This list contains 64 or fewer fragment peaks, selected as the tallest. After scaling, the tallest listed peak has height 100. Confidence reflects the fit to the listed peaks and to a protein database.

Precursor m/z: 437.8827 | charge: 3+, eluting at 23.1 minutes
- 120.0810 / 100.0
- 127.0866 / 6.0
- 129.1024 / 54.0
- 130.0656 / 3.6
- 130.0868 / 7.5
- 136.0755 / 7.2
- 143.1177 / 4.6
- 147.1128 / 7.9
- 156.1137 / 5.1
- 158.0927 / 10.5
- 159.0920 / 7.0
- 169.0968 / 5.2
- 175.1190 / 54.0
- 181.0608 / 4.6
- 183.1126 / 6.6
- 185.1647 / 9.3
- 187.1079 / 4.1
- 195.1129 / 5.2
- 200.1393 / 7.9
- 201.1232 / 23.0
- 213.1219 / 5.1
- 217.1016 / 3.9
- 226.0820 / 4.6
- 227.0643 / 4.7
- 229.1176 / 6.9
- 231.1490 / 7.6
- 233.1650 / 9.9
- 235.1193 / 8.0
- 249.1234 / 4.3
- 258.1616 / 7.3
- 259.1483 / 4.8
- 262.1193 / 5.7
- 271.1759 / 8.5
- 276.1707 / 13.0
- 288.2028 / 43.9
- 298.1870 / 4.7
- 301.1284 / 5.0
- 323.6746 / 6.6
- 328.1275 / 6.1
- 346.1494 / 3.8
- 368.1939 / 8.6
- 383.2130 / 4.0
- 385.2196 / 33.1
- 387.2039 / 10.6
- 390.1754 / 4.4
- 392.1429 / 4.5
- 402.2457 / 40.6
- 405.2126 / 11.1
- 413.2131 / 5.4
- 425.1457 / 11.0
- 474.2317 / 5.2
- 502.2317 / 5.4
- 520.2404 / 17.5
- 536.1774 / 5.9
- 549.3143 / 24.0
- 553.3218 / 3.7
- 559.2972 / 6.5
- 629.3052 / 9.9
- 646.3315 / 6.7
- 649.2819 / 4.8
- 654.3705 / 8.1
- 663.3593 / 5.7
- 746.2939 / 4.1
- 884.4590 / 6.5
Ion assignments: 175.1190 y1+ +R | 288.2028 y2+ +L | 402.2457 y3+ +N | 549.3143 y4+ +F | 663.3593 y5+ +N | 276.1707 b2+ +KF | 405.2126 b3+ +E | 520.2404 b4+ +D | 649.2819 b5+ +E | 158.0927 y1-NH3+ | 271.1759 y2-NH3+ | 385.2196 y3-NH3+ | 646.3315 y5-NH3+ | 258.1616 b2-H2O+ | 387.2039 b3-H2O+ | 502.2317 b4-H2O+ | 746.2939 b6-NH3+ | 262.1193 internal NF | 392.1429 internal FED | 120.0810 F immonium
Best match: KFEDENFNLR
Posterior probability: 0.99
Chemical formula: C58H86N16O19 | Theoretical neutral mass: 1310.6255 Da | Precursor mass error: +0.6 ppm | Backbone bonds with an ion: 8 of 9 | Source protein: Peptidyl-prolyl cis-trans isomerase (AA0117_g1299, A0A177DYN7) | Neutral mass: 1310.626 Da

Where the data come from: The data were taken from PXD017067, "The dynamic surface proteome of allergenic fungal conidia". Sample details: organism: Alternaria alternata; material: resting conidia. Digestion enzyme: trypsin. The instrument in this experiment was Q Exactive.